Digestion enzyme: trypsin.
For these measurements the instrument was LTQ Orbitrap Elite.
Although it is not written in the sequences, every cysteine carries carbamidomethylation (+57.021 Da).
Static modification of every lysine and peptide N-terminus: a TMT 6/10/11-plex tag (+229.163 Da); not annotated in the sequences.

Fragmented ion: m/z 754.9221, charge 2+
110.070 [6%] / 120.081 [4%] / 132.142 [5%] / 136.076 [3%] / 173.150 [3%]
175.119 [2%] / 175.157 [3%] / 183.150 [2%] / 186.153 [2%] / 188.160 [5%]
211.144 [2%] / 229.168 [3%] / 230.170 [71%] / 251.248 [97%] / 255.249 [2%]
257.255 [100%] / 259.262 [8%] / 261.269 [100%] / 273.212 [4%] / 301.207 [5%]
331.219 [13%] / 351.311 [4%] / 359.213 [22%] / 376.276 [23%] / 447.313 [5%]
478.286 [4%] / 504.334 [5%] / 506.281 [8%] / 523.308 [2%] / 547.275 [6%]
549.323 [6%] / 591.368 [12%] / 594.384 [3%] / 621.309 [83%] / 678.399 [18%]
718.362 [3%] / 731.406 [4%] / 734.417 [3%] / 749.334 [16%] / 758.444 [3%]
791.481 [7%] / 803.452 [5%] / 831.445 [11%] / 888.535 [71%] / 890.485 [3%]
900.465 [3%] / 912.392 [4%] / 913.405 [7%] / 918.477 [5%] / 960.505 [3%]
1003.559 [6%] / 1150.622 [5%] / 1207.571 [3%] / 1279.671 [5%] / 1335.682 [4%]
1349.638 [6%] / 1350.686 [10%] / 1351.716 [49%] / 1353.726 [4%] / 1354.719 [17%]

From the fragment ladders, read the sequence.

Precursor record: m/z 754.9221 | charge 2+ | neutral mass 1507.830 Da.

y series read C-terminus first; origin at water plus a proton (19.018):
y1 376.276: +357.258 = K(+229.16)
y2 504.334: +128.058 = Q
y3 591.368: +87.034 = S
y4 678.399: +87.031 = S
y5 791.481: +113.082 = L/I
y6 888.535: +97.054 = P
y7 1003.559: +115.024 = D
y8 1150.622: +147.063 = F
MH+ - last y ion: 358.21 = E with the terminal +229.16

b ladder from the N-terminus, baseline proton = 1.007:
b1 359.213: +358.206 = E with the terminal +229.16
b2 506.281: +147.068 = F
b3 621.309: +115.028 = D
b4 718.362: +97.053 = P
b5 831.445: +113.083 = L/I
b6 918.477: +87.032 = S
From the last b ion to the whole peptide (MH+ - H2O): 572.35 = an open gap

EFDPLSSQK matches; calculated mass 1507.829 Da. The masses do not tell L from I, so that choice is not read from the ladders.

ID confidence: confident
Explained peaks: 120.081 (imm(F)), 230.170 (tag ion), 331.219 (a1), 359.213 (b1), 376.276 (y1), 478.286 (a2), 504.334 (y2), 506.281 (b2), 591.368 (y3), 621.309 (b3), 678.399 (y4), 718.362 (b4), 791.481 (y5), 803.452 (a5), 831.445 (b5), 888.535 (y6), 890.485 (a6), 900.465 (b6-H2O), 918.477 (b6), 1003.559 (y7), 1150.622 (y8)
Probable second peptide in the scan: AMDSDYFAK [z=2] - 447.313 (y2), 547.275 (b3), 594.384 (y3), 749.334 (b5), 912.392 (b6)